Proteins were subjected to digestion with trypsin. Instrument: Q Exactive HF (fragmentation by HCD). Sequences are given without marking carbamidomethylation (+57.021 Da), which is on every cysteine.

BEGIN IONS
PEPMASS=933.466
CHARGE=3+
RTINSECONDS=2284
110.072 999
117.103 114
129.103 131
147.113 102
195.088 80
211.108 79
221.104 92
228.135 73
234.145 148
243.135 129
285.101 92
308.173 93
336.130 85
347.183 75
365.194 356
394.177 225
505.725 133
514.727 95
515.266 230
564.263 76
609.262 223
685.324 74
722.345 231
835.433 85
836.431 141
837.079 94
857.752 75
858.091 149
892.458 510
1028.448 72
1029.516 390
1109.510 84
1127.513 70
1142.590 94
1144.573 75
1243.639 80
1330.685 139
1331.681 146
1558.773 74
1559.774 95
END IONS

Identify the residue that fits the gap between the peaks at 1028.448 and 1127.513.
The gap is 99.065, which matches valine (V), residue mass 99.068.

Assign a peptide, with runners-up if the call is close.
VQHM(ox)DLSNSVIEVSTLHGILSQCSK (99%)

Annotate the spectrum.
imm(H) (110.072), y8 (892.458), y9 (1029.516), b3 (365.194), y6 (722.345), y9(2+) (515.266), y3 (394.177), y5 (609.262), y23(3+) isotope (858.091), y2 (234.145), y12 isotope (1331.681), y15(2+) (836.431), y12 (1330.685), b9-18(2+) (505.725), y1-18 (129.103), int IE (243.135), y1 (147.113), y14 isotope (1559.774), b9(2+) (514.727), y10 (1142.590), int LHG (308.173), int HM(ox) (285.101), y7 (835.433), b10-18 (1109.510), int HG (195.088), y11 (1243.639), b2-17 (211.108), b10(2+) (564.263), b3-18 (347.183), y23(3+) (857.752), b12(2+) (685.324), y14 (1558.773), b2 (228.135), b9 (1028.448), b10 (1127.513)